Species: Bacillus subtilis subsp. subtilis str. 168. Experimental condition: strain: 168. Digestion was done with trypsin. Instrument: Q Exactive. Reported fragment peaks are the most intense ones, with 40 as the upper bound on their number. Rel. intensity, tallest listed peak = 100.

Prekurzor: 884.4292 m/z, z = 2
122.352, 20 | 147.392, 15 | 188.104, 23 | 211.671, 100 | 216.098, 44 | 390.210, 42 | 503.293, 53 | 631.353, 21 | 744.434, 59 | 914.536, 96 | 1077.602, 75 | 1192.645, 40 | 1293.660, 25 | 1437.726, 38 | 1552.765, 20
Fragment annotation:
ion	m/z
y3	390.210
y4	503.293
y5	631.353
y6	744.434
y8	914.536
y9	1077.602
y10	1192.645
y11	1293.660
y13	1437.726
y14	1552.765
b2	216.098
a2	188.104
Assignment: NTDGSTDYGILQINSR[Methyl]
Estimated confidence: high
Elemental formula: C73H118N22O29
Share of listed intensity explained: 80%
Bond coverage: 10 of 15
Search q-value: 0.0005
Protein's organism: Gallus gallus
Measured neutral mass: 1766.844 Da
Order taken from the database: N1-T2, G4-S5, G9-I10, N14-R16